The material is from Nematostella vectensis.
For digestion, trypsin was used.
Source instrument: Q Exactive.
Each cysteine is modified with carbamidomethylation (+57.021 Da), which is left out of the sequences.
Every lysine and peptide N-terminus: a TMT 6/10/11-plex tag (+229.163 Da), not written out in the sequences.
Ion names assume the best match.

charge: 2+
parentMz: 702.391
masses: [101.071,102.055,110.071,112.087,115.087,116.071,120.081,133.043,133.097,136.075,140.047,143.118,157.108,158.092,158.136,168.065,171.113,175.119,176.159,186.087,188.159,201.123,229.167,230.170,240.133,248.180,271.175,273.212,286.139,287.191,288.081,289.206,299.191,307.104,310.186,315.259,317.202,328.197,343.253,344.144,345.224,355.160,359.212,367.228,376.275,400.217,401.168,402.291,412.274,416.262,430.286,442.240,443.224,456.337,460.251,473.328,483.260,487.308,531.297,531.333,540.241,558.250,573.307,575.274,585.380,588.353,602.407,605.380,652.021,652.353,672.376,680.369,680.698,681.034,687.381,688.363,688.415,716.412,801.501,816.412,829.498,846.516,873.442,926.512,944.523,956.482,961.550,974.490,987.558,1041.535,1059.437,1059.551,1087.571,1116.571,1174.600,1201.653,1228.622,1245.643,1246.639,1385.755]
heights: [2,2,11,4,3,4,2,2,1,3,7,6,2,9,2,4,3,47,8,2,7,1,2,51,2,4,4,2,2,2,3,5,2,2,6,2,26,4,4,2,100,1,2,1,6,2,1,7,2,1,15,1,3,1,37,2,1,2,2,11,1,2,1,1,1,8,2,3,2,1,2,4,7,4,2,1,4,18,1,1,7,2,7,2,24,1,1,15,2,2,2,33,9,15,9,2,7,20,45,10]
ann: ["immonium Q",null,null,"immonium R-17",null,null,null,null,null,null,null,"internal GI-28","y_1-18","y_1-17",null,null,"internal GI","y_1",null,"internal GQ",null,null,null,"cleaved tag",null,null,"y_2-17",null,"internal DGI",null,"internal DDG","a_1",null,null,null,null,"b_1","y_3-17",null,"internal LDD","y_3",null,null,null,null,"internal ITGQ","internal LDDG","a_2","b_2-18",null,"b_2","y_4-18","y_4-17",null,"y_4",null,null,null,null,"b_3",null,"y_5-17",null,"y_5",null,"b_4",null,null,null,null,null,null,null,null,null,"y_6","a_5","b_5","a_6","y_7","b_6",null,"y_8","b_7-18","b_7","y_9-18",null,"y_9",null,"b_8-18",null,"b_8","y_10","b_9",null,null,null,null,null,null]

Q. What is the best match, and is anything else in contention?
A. {"SITGQLDDGIR": 0.99}

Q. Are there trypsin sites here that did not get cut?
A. None were missed.

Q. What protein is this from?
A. Uncharacterized protein (NEMVEDRAFT_v1g202490, A7RUV3), residues 111 to 121.